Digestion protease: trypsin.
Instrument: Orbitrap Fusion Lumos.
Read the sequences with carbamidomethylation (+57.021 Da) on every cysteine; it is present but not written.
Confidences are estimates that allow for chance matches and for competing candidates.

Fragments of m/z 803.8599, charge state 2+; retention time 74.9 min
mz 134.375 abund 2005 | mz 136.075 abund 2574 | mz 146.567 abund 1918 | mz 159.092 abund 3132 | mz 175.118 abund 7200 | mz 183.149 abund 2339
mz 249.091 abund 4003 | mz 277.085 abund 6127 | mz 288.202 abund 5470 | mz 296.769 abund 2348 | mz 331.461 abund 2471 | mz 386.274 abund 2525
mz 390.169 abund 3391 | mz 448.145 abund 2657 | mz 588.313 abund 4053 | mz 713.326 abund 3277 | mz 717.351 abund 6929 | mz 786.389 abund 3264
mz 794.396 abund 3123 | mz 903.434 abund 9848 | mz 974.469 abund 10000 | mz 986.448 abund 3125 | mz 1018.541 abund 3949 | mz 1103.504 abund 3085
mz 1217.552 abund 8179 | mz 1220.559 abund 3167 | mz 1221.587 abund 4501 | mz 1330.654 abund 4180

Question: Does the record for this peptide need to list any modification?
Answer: Yes. Present: oxidation on M1.

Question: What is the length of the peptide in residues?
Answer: The peptide has 13 residues.

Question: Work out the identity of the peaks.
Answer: 175.118 [y1]; 588.313 [y5]; 717.351 [y6]; 903.434 [y7]; 974.469 [y8]; 1103.504 [y9]; 1217.552 [y10]; 1330.654 [y11]; 277.085 [b2]; 390.169 [b3]; 249.091 [a2]; 159.092 [imm W]

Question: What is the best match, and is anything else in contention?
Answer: M[Oxidation]ELNEAWEDLQGR
Match confidence: 99%

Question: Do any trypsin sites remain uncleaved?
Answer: Missed cleavages: none.

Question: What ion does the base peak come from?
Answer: It is y8 at m/z 974.469: the last 8 residues (AWEDLQGR), charge 1+.